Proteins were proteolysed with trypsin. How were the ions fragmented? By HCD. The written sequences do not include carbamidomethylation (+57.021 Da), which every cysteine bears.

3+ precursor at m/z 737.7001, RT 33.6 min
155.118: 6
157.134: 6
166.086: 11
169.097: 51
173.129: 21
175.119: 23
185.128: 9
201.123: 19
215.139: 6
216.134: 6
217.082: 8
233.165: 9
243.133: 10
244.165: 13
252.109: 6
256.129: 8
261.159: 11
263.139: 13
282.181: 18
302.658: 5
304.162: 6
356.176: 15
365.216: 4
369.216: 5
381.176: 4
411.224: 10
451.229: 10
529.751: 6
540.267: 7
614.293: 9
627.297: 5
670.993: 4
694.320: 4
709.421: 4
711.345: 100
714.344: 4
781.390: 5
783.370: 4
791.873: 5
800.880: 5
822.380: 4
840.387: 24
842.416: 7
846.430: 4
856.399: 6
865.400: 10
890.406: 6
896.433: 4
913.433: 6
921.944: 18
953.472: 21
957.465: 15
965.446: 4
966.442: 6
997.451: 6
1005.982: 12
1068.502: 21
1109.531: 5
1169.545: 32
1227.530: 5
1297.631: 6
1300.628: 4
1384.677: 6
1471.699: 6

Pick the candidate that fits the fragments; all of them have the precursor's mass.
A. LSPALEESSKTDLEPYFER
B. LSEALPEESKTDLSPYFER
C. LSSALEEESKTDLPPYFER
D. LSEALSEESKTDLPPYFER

A

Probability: 99%
Peak labels: {"y5": 711.345, "internal-PA": 169.097, "y9": 1169.545, "y6": 840.387, "y1": 175.119, "y8": 1068.502, "a2": 173.129, "y7": 953.472, "b2": 201.123, "y15²⁺": 921.944, "internal-PAL": 282.181, "y5²⁺": 356.176, "y16²⁺": 957.465, "y17²⁺": 1005.982, "y14²⁺": 865.400, "internal-LE": 243.133, "internal-PALE": 411.224, "y3": 451.229, "y4": 614.293, "internal-AL": 185.128, "internal-SPA": 256.129, "internal-ES": 217.082, "internal-PALEE": 540.267, "y15-NH3²⁺": 913.433, "y10": 1297.631, "y2": 304.162, "internal-SK": 216.134, "internal-AL-CO": 157.134, "internal-LE-CO": 215.139, "y14-H2O²⁺": 856.399, "y11": 1384.677, "y12": 1471.699, "y13²⁺": 800.880, "y13-H2O²⁺": 791.873, "b4": 369.216, "internal-PALEES": 627.297, "y6-H2O": 822.380, "y17³⁺": 670.993, "y5-NH3": 694.320, "b9-H2O": 896.433}